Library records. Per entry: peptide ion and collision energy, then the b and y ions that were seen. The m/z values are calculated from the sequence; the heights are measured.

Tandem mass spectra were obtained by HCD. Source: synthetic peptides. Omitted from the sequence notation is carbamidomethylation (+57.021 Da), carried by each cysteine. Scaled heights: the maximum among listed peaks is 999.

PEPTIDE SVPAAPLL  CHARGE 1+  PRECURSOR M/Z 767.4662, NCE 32
245.19 110 y2
284.16 170 b3
342.24 999 y3
355.20 360 b4
413.28 210 y4
426.23 280 b5
523.29 60 b6
581.37 240 y6
636.37 50 b7

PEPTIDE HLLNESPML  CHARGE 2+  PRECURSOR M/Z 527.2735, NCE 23
132.10 310 y1
251.15 40 b2
263.14 70 y2
347.68 110 b6^2
360.20 809 y3
364.23 30 b3
396.21 320 b7^2
447.23 80 y4
461.73 40 b8^2
478.28 30 b4
607.32 170 b5
694.35 999 b6
791.40 20 b7
922.45 709 b8

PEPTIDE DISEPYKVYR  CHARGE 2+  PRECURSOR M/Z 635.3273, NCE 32
175.12 70 y1
229.12 260 b2
316.15 130 b3
338.18 70 y2
364.71 10 y5^2
413.23 390 y6^2
437.25 90 y3
445.19 10 b4
477.76 20 y7^2
521.27 190 y8^2
565.35 120 y4
577.81 60 y9^2
728.41 110 y5
825.46 999 y6
954.50 110 y7
1041.54 450 y8

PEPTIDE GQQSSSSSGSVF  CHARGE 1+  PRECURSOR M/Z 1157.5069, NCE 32
166.09 50 y1
186.09 999 b2
265.15 310 y2
314.15 919 b3
401.18 739 b4
488.21 340 b5
496.24 110 y5
575.24 290 b6
583.27 80 y6
662.27 200 b7
670.30 100 y7
749.31 90 b8
806.33 140 b9
844.37 80 y9
893.36 200 b10
992.43 90 b11

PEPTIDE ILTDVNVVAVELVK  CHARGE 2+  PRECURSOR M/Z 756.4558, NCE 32
147.11 160 y1
227.18 989 b2
246.18 150 y2
328.22 130 b3
359.27 190 y3
443.25 240 b4
488.31 380 y4
542.32 80 b5
587.38 250 y5
656.36 60 b6
658.41 579 y6
755.43 70 b7
757.48 999 y7
856.55 330 y8
925.54 20 b9
970.59 809 y9
1069.66 240 y10
1184.69 300 y11
1285.74 779 y12
1398.82 60 y13

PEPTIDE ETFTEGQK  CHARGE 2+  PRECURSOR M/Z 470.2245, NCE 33
147.11 200 y1
275.17 70 y2
281.65 30 y5^2
332.19 599 y3
355.18 70 y6^2
378.17 20 b3
461.24 519 y4
562.28 999 y5
709.35 599 y6
810.40 100 y7

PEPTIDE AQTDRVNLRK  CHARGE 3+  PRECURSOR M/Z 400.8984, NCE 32
147.11 110 y1
200.10 120 b2
303.21 20 y2
393.26 210 y6^2
416.30 50 y3
450.77 100 y7^2
501.30 999 y8^2
530.34 80 y4
565.33 200 y9^2
572.28 20 b5
629.41 60 y5

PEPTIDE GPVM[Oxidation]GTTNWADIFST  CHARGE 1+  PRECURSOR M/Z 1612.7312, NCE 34
155.08 370 b2
254.15 509 b3
401.19 999 b4
458.21 340 b5
559.25 340 b6
582.28 120 y5
660.30 290 b7
774.35 310 b8
839.39 130 y7
960.42 260 b9
1031.46 210 b10
1146.49 380 b11

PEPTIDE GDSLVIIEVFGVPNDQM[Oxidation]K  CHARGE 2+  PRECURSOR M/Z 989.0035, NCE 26
260.09 30 b3
294.15 40 y2
373.17 120 b4
422.21 30 y3
472.24 180 b5
537.23 40 y4
585.32 180 b6
698.41 80 b7
748.33 999 y6
827.45 120 b8
847.40 130 y7
904.42 440 y8
926.52 150 b9
960.49 40 y17^2
1051.49 300 y9
1073.59 50 b10
1130.61 60 b11
1150.56 140 y10
1229.68 40 b12
1279.60 220 y11
1392.68 200 y12
1505.77 150 y13
1604.84 20 y14

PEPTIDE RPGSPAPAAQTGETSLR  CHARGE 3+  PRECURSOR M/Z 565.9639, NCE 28
175.12 30 y1
248.14 30 b5^2
254.16 10 b2
283.66 40 b6^2
288.20 20 y2
332.18 270 b7^2
367.70 240 b8^2
375.24 60 y3
382.20 40 y7^2
398.21 50 b4
403.22 310 b9^2
446.23 20 y8^2
467.25 90 b10^2
476.28 160 y4
495.27 20 b5
517.77 120 b11^2
546.28 20 b12^2
565.79 190 y11^2
566.30 999 b6
605.33 110 y5
662.35 619 y6
663.36 160 b7
734.39 410 b8
763.39 569 y7
805.43 300 b9
891.45 210 y8
933.49 110 b10
962.49 100 y9
1033.53 40 y10
1034.54 20 b11
1130.58 10 y11